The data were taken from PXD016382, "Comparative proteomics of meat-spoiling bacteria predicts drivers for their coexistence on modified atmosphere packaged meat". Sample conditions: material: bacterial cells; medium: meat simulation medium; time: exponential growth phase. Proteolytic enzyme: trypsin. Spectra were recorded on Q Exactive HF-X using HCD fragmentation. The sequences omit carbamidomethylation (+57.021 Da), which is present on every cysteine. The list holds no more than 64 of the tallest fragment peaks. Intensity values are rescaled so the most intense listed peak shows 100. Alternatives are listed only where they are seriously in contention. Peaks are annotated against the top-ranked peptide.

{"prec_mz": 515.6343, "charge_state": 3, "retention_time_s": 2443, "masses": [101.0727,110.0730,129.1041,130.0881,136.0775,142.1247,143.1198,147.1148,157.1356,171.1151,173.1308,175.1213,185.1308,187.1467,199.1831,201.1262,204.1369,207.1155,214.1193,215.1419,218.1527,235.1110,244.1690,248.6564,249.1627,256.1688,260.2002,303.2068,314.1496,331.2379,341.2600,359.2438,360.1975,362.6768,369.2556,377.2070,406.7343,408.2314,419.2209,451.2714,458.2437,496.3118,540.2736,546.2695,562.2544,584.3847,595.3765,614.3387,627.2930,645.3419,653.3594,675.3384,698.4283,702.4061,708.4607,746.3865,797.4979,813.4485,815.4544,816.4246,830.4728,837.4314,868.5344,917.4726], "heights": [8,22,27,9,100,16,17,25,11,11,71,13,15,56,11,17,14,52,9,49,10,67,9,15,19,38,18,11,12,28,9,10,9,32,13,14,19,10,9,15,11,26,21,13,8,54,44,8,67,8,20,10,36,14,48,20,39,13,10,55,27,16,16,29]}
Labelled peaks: 627.2930 b6, 708.4607 y6, 595.3765 y5, 362.6768 b7++, 110.0730 imm(H), 837.4314 b8, 248.6564 y4++, 175.1213 y1, 314.1496 b6++, 359.2438 y3, 419.2209 b8++
Best hit: GRPSDNPLIVHIAR
Assignment confidence: 99%
Elemental formula: C67H113N23O19; Theoretical neutral mass: 1543.8583 Da; Precursor error: +14.7 ppm; Explained intensity: 19%; Bonds covered: 7 of 13; Protein match: Threonylcarbamoyl-AMP synthase (RAK27_01250, A0AAW9JRR7); Location: 52-65; Neutral mass: 1543.881 Da; Stretches of unproven order: G1-N6, I12-A13
Probably co-isolated: YAVNPAIVGK/2 at m/z 516.31, with 147.1148 y1, 204.1369 y2, 235.1110 b2, 303.2068 y3, 584.3847 y6, 698.4283 y7, 797.4979 y8, 868.5344 y9